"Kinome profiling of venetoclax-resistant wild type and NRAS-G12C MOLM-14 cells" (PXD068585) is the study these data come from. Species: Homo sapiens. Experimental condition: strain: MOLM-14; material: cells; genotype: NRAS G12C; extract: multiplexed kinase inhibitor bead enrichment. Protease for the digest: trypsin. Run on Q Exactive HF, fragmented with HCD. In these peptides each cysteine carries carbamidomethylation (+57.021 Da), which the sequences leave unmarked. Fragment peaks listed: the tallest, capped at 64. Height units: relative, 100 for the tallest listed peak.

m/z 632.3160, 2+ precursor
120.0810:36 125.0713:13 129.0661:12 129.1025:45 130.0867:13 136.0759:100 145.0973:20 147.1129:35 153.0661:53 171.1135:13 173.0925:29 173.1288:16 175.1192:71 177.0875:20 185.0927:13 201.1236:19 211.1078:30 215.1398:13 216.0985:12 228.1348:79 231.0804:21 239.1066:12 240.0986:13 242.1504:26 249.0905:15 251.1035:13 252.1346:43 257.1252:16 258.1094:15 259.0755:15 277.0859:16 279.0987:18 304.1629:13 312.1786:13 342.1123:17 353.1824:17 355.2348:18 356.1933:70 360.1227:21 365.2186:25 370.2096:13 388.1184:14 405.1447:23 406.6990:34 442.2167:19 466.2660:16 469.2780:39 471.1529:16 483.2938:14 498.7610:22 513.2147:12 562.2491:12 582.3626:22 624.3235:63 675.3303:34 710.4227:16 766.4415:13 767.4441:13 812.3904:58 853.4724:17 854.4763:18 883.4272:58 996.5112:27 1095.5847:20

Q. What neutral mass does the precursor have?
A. With 1.00728 as the proton mass, (m/z − 1.00728) × 2 = 1262.617 Da.

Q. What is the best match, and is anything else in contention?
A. VQQLLQEM[Oxidation]TAS - 99%

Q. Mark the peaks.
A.
y2: 177.09
b2-NH3: 211.11
b2: 228.13
b3: 356.19
b4: 469.28
b5: 582.36
b6: 710.42

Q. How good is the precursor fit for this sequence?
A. Compared with the calculated m/z (632.3161), the error amounts to -0.2 ppm.

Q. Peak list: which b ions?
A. b2, b3, b4, b5 and b6.

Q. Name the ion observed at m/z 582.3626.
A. At m/z 582.3626 the ion is b5, which denotes the first 5 residues (VQQLL), charge 1+.